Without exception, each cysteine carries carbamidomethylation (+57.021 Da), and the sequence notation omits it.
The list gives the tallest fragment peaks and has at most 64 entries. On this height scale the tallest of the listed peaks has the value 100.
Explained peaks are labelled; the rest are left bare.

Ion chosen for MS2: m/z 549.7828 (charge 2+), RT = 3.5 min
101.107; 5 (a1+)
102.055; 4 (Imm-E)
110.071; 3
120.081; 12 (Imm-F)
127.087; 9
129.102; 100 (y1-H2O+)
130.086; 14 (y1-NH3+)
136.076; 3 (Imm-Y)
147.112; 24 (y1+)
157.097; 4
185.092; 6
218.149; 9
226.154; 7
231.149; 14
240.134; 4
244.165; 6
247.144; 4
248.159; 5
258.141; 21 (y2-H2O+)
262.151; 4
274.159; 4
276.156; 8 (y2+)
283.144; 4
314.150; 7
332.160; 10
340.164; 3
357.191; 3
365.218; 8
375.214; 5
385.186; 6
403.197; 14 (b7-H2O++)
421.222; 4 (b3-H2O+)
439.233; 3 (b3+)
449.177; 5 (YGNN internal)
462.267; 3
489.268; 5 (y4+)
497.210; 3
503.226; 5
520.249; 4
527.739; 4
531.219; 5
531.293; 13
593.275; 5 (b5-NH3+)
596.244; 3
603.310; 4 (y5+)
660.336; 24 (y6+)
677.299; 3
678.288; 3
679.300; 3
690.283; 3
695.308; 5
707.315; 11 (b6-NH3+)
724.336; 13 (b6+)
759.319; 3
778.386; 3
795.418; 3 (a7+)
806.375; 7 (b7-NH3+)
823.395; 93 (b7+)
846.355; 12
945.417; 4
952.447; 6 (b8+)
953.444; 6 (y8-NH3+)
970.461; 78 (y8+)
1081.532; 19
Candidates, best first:
1. KFYGNNVEK (very strong, 99%)
Formula: C50H75N13O15
Monoisotopic mass: 1097.5506 Da
Mass error: +0.4 ppm
Matched intensity: 68%
Neutral mass: 1097.551 Da

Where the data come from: The digest was prepared with trypsin. Data were collected on Orbitrap Fusion Lumos.